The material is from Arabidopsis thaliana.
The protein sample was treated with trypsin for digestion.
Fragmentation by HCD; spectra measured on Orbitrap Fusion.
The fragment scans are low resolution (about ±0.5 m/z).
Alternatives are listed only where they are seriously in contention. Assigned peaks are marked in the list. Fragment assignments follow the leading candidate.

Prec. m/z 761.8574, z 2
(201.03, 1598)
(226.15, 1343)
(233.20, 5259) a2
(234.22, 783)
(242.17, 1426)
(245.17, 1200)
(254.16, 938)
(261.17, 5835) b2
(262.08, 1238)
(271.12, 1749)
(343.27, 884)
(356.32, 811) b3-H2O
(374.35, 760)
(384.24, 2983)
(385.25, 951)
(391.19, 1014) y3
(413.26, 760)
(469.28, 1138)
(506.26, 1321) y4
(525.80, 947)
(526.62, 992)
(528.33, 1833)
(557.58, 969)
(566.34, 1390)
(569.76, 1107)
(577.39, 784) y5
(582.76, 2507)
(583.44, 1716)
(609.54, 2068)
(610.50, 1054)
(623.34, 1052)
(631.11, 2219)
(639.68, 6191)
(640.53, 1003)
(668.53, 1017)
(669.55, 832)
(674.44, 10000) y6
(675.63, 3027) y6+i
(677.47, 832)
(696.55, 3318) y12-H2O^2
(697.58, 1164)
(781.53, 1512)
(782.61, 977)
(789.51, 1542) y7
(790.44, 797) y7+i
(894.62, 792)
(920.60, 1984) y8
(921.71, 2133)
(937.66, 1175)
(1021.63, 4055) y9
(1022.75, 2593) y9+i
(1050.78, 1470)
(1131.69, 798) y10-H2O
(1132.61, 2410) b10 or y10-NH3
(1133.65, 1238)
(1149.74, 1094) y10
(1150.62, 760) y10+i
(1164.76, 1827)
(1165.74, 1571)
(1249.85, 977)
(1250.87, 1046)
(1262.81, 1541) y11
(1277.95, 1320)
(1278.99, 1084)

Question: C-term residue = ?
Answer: Lysine, symbol K.

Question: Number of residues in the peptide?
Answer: 13 amino acid residues.

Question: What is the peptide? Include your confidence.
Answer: LFIQTMDPADEDK
P(correct): 0.99

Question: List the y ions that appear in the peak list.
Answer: y3, y4, y5, y6, y7, y8, y9, y10 and y11.

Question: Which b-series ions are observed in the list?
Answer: b2.

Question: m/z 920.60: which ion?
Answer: Ion y8 is the peak at m/z 920.60: the last 8 residues (MDPADEDK), charge 1+.